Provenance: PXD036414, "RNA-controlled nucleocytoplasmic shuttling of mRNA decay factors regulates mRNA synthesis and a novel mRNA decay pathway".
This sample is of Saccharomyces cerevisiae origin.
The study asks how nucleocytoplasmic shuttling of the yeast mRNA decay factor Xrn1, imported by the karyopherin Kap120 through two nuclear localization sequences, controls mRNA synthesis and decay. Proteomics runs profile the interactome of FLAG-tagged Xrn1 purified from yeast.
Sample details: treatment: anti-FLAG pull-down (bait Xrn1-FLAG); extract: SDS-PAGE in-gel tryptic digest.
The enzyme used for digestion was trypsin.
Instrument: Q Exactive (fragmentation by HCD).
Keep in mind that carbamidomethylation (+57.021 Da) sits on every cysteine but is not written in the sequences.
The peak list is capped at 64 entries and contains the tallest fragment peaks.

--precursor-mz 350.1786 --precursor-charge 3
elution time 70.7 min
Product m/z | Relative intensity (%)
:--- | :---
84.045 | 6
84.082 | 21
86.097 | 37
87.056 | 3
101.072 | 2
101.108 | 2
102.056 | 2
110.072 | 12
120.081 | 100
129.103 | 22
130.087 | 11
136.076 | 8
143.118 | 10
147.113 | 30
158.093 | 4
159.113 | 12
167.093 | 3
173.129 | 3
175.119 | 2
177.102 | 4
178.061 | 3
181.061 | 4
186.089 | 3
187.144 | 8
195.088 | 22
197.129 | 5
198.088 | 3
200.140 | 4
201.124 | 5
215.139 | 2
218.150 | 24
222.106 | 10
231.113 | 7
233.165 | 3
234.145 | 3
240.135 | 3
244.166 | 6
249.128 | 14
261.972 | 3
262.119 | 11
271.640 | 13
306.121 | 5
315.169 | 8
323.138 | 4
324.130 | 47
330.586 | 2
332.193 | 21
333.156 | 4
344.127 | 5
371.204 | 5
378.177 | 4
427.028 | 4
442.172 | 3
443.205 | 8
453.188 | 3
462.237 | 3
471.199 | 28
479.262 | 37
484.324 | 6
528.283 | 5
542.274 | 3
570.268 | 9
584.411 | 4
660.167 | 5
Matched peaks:
m/z 120.08: imm(F)
m/z 324.13: b3
m/z 479.26: y4
m/z 147.11: y1
m/z 471.20: b4
m/z 218.15: y2
m/z 195.09: b2
m/z 129.10: y1-H2O
m/z 332.19: y3
m/z 84.08: imm(K-NH3)
m/z 110.07: imm(H)
m/z 262.12: int(FN)
m/z 130.09: y1-NH3
m/z 570.27: b5
m/z 315.17: y3-NH3
m/z 443.21: a4
m/z 84.05: imm(E-H2O)
m/z 306.12: b3-H2O
m/z 201.12: y2-NH3
m/z 333.16: int(FNA)
m/z 200.14: y2-H2O
m/z 158.09: int(NA-CO)
m/z 542.27: a5
m/z 462.24: y4-NH3
m/z 240.14: y4++
m/z 167.09: a2
m/z 186.09: int(NA)
m/z 87.06: imm(N)
m/z 453.19: b4-H2O
m/z 102.06: imm(E)
m/z 101.11: imm(K)
Top hit: GHEFVFNAK [0.99]
PTMs: none | Molecular formula: C49H69N13O13 | Precursor mass error: +0.2 ppm | Taxon: Saccharomyces cerevisiae | Order not shown by the fragments: G1-H2